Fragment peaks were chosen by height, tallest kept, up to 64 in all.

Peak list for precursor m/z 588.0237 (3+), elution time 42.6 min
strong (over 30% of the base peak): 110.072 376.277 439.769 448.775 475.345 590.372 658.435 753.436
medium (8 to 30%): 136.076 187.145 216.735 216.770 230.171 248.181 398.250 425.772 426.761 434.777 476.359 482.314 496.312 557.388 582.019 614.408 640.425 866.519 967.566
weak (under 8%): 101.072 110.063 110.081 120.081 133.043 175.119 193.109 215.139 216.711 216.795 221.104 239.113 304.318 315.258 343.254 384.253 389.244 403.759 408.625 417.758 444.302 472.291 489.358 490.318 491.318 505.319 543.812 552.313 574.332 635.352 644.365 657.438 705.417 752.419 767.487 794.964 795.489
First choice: [+229.1629]-ITLTHTLYDVK[+229.1629] - 0.99
Mods: a TMT 6/10/11-plex tag on the N-terminus and a TMT 6/10/11-plex tag on K11; Bond coverage: 10 of 10; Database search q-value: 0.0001; Source protein: Kinesin family member 13B (Kif13b, A0ABK0LK29); Protein positions: 302-312; Stretches of unproven order: none
Ion assignments: 110.072 H immonium; 136.076 Y immonium; 187.145 internal-TL-CO; 215.139 internal-TL; 221.104 internal-TH-H2O; 230.171 cleaved tag; 239.113 internal-TH; 315.258 a1; 343.254 b1; 376.277 y1; 389.244 b5-H2O++; 398.250 b5++; 439.769 b6-H2O++; 444.302 b2; 448.775 b6++; 475.345 y2; 496.312 b7-H2O++; 505.319 b7++; 543.812 y7-H2O++; 557.388 b3; 582.019 precursor-H2O+++; 590.372 y3; 635.352 b9-H2O++; 640.425 b4-H2O; 644.365 b9++; 658.435 b4; 753.436 y4; 795.489 b5; 866.519 y5; 967.566 y6

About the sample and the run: Sample: Rattus norvegicus. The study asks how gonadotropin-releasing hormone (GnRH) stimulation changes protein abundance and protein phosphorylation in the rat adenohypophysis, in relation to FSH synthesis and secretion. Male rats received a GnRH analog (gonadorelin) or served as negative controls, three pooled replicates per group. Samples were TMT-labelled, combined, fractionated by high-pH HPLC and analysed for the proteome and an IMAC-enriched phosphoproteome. Sample details: material: adenohypophysis; multiplexed conditions: negative control and GnRH (gonadorelin) treated. Cleavage enzyme: trypsin. Instrument: Q Exactive HF, HCD.